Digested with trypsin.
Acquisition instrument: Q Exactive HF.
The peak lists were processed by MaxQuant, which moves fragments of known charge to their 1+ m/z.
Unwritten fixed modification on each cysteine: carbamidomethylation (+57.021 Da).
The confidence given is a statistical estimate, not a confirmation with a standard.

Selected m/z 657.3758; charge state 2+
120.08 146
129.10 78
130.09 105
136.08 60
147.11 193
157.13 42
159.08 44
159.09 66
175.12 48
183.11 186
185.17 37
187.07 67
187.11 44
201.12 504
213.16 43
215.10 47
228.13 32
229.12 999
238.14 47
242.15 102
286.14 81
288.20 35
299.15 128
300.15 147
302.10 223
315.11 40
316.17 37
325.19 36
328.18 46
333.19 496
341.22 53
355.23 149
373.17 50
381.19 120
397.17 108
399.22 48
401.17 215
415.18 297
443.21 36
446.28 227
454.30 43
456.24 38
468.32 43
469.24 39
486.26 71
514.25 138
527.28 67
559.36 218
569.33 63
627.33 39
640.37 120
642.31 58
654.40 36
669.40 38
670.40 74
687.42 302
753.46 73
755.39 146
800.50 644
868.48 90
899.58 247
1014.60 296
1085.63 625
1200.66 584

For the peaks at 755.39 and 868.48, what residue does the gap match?
They sit 113.09 apart, and that matches leucine or isoleucine (L/I) (residue mass 113.08).

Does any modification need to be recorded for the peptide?
No modification to report.

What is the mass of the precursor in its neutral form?
The neutral mass is 1312.737 Da, from (m/z − 1.00728) × 2.

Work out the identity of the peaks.
147.11 [y1]; 333.19 [y2]; 446.28 [y3]; 559.36 [y4]; 687.42 [y5]; 800.50 [y6]; 899.58 [y7]; 1014.60 [y8]; 1085.63 [y9]; 1200.66 [y10]; 229.12 [b2]; 300.15 [b3]; 415.18 [b4]; 514.25 [b5]; 627.33 [b6]; 755.39 [b7]; 868.48 [b8]; 129.10 [y1-H2O]; 130.09 [y1-NH3]; 316.17 [y2-NH3]; 670.40 [y5-NH3]; 397.17 [b4-H2O]; 201.12 [a2]; 486.26 [a5]; 159.08 [DA-CO internal]; 185.17 [VL-CO internal]; 187.07 [DA internal]; 187.11 [DV-CO internal]; 213.16 [VL internal]; 215.10 [DV internal]; 242.15 [LQ internal]; 286.14 [ADV internal]; 302.10 [DAD internal]; 328.18 [DVL internal]; 341.22 [VLQ internal]; 355.23 [LQL internal]; 399.22 [ADVL internal]; 401.17 [DADV internal]; 454.30 [VLQL internal]; 456.24 [DVLQ internal]; 468.32 [LQLL internal]; 159.09 [Imm-W]

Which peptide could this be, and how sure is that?
  IDADVLQLLWK	99%

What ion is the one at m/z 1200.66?
m/z 1200.66: y10, the last 10 residues (DADVLQLLWK), charge 1+.

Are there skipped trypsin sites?
None.

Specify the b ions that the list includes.
b2, b3, b4, b5, b6, b7 and b8.